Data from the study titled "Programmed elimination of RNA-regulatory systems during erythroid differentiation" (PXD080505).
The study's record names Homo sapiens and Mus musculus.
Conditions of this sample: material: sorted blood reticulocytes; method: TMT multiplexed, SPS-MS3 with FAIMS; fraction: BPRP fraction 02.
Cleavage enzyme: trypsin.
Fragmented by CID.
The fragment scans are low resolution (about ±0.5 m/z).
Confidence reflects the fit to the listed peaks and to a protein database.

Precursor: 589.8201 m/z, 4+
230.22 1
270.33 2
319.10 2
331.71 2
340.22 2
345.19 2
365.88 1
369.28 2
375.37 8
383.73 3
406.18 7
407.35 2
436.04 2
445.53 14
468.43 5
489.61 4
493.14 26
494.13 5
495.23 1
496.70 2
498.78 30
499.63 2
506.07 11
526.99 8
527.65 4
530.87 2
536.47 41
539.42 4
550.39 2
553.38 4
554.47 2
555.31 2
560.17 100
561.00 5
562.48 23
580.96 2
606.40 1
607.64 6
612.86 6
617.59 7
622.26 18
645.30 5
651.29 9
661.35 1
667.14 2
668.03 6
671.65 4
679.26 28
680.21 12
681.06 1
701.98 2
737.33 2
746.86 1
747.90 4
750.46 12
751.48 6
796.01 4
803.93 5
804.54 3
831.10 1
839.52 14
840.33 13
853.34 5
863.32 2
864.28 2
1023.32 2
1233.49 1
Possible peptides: {"[TMT6plex]-DGHLNK[TMT6plex]PIC[Carbamidomethyl]IAWSSSGR": "99%"}
PTMs: a TMT 6/10/11-plex tag on the N-terminus, a TMT 6/10/11-plex tag on K6 and carbamidomethylation on C9; Monoisotopic mass: 2355.2523 Da; Precursor mass error: -0.4 ppm; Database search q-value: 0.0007; Precursor neutral mass: 2355.251 Da; Order not fixed by the main ion series: D1-H3, L4-N5, P7-I8, S15-R17
Labelled peaks: 319.10 y3, 383.73 b5 2+, 406.18 y4, 407.35 y4 isotope, 445.53 b8 3+, 493.14 y5, 494.13 y5 isotope, 498.78 b9 3+, 536.47 b10 3+, 539.42 b3, 560.17 b11 3+, 562.48 b6 2+, 617.59 y11 2+, 622.26 b12 3+, 651.29 b13 3+, 679.26 y6, 680.21 y6 isotope, 750.46 y7, 751.48 y7 isotope, 796.01 y12 2+, 803.93 b10 2+, 839.52 b11 2+, 863.32 y8, 864.28 y8 isotope, 1023.32 y9